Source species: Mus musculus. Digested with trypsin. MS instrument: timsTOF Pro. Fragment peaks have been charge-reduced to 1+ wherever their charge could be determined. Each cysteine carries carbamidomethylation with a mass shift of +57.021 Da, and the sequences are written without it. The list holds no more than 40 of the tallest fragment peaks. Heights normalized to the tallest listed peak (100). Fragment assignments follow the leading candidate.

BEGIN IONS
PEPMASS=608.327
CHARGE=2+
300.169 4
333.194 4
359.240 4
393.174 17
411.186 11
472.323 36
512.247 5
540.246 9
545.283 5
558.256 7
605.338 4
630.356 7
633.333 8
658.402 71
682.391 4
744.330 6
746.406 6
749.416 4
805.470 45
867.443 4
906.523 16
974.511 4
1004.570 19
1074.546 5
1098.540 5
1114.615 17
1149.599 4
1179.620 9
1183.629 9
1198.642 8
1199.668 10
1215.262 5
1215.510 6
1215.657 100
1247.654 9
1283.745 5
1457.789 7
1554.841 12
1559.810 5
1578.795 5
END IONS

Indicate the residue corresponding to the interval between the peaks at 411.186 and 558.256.
Spacing 147.070 -> phenylalanine (F), residue mass 147.068.

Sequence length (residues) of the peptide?
Residues: 10.

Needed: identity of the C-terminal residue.
Arginine, written R.

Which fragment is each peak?
359.240: y3 +LAR, 472.323: y4 +I, 658.402: y5 +W, 805.470: y6 +F, 906.523: y7 +T, 411.186: b4, 558.256: b5 +F, 744.330: b6 +W, 393.174: b4-H2O, 540.246: b5-H2O, 1215.657: precursor, 300.169: int. WI

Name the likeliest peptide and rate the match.
[Gln->pyro-Glu]-QTPTFWILAR
Probability: 99%
Lower-ranked matches: none found